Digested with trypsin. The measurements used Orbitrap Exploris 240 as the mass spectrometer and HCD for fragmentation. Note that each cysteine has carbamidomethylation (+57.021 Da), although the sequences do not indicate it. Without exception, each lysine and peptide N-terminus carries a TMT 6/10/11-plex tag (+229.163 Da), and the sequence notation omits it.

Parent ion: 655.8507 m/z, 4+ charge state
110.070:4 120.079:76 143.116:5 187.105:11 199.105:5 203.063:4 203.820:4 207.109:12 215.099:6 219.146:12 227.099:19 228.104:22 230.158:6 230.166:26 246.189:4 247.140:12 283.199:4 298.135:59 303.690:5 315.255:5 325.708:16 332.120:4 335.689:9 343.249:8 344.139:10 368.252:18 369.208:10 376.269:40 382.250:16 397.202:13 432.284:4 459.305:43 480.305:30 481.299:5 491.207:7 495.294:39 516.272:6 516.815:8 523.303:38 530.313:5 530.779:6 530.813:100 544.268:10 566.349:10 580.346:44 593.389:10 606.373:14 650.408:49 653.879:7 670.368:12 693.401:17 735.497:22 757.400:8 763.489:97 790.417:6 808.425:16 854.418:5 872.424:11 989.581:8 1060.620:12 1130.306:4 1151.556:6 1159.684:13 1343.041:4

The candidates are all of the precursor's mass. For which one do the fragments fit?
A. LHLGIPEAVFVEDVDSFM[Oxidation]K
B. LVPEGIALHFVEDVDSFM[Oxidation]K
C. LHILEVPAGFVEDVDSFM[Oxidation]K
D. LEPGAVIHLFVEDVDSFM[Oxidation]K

It's A: LHLGIPEAVFVEDVDSFM[Oxidation]K. Matched b and y ions per candidate: 20 for A, 10 for B, 12 for C and 10 for D.

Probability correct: 99%
Interpreted peaks:
110.070: imm. H
120.079: imm. F
187.105: internal-DV-CO
199.105: internal-PE-CO
203.063: internal-DS
215.099: internal-DV
219.146: internal-VF-CO
227.099: internal-PE
230.166: tag ion
247.140: internal-VF
298.135: internal-PEA
303.690: y3-CH4SO^2+
315.255: a1
325.708: b4^2+
335.689: y3^2+
343.249: b1
344.139: internal-VED
376.269: y1
382.250: b5^2+
397.202: internal-GIPE
459.305: y2-CH4SO
480.305: b2
491.207: internal-FVED
495.294: b7^2+
523.303: y2
530.813: b8^2+
544.268: internal-PEAVF
580.346: b9^2+
593.389: b3
606.373: y3-CH4SO
650.408: b4
653.879: b10^2+
670.368: y3
693.401: y4-CH4SO
735.497: a5
757.400: y4
763.489: b5
808.425: y5-CH4SO
854.418: y5-H2O
872.424: y5
989.581: b7
1060.620: b8
1151.556: y8-CH4SO
1159.684: b9